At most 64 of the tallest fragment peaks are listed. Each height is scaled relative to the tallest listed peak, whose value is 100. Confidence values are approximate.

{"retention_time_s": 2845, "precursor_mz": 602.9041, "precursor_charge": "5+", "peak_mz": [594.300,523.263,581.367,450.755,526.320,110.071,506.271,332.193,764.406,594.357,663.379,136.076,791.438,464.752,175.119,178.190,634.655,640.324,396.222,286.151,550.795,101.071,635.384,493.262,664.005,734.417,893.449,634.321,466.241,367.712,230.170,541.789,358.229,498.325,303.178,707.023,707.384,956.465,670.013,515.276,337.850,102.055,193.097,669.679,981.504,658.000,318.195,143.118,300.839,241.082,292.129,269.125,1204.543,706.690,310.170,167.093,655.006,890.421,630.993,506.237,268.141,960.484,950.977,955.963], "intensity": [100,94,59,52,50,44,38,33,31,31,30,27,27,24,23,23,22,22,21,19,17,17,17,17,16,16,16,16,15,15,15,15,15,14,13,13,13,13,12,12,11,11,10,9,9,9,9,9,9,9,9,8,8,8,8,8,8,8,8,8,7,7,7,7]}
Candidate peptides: {"(tmt)-AGPAHAGHTAPMRPSYSAQEGLAGYQR": 0.99}
PTMs: a TMT 6/10/11-plex tag on the N-terminus
Calculated mass: 3009.4831 Da
Precursor error: +0.4 ppm
Matched intensity: 70%
Neutral mass: 3009.484 Da
Stretches of unproven order: A1-G2, P3-A4, P11-S17
Explained peaks:
101.07,immonium Q
102.06,immonium E
110.07,immonium H
136.08,immonium Y
175.12,y1+
230.17,cleaved tag
286.15,y2-NH3+
292.13,int. YQ
303.18,y2+
310.17,b8+++
332.19,b5++
358.23,b2+
367.71,b6++
396.22,b7++
464.75,b8++
466.24,y3+
498.33,a4+
506.24,y4-NH3+
506.27,b9-H2O++
515.28,b9++
523.26,y4+
526.32,b4+
541.79,b10-H2O++
550.80,b10++
594.30,y5+
635.38,a5+
640.32,b17+++
663.38,b5+
664.01,b18+++
706.69,b19+++
707.02,b19+++ isotope
707.38,y6+
734.42,b6+
764.41,y7+
791.44,b7+
893.45,y8+
950.98,b17-H2O++
955.96,y17++
956.47,y17++ isotope

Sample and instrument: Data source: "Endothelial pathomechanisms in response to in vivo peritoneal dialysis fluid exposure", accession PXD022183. Source species: Homo sapiens. Proteolytic enzyme: trypsin. MS instrument: Q Exactive | fragmentation: HCD.